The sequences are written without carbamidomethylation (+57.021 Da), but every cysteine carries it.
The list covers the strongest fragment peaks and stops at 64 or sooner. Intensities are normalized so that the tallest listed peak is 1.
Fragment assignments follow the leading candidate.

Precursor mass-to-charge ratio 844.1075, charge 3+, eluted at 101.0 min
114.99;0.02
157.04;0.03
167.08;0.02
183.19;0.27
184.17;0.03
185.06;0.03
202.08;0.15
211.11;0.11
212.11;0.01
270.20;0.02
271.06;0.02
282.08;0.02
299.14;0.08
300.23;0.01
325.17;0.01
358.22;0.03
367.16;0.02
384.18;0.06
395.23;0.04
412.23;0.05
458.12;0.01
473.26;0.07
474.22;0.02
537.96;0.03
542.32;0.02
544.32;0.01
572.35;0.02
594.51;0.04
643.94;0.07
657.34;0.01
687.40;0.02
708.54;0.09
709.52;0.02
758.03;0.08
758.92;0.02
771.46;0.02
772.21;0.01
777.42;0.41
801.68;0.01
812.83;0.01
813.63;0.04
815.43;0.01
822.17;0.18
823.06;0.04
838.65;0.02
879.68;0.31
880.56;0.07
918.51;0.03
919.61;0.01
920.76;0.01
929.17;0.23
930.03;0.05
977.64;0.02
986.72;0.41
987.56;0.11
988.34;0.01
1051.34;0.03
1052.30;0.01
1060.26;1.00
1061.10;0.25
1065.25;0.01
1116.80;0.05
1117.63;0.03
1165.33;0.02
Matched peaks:
| m/z | ion |
|---|---|
| 918.51 | y9 |
| 537.96 | y10++ +R |
| 594.51 | y11++ +L |
| 643.94 | y12++ +V |
| 708.54 | y13++ +E |
| 758.03 | y14++ +V |
| 822.17 | y15++ +Q |
| 879.68 | y16++ +D |
| 929.17 | y17++ +V |
| 986.72 | y18++ +D |
| 1060.26 | y19++ +F |
| 1116.80 | y20++ +I |
| 777.42 | y21+++ +P |
| 202.08 | b2 +SN |
| 299.14 | b3 +P |
| 412.23 | b4 +I |
| 157.04 | y1-H2O |
| 185.06 | b2-NH3 |
| 282.08 | b3-NH3 |
| 395.23 | b4-NH3 |
| 384.18 | a4 |
| 919.61 | y9 iso1 |
What it could be: {"SNPIFDVDQVEVLRGPQGSLFGR": "99%"}
Elemental formula: C112H176N32O35
Calculated monoisotopic mass: 2529.2976 Da
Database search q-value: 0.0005

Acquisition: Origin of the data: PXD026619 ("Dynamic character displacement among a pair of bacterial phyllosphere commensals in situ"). Species listed for the study: Rhizobium sp. Leaf68 and Sphingomonas sp. Leaf257. Proteins were cut into peptides with trypsin. Setup: Orbitrap Fusion, HCD. MS2 resolution: low (0.5 m/z tolerance).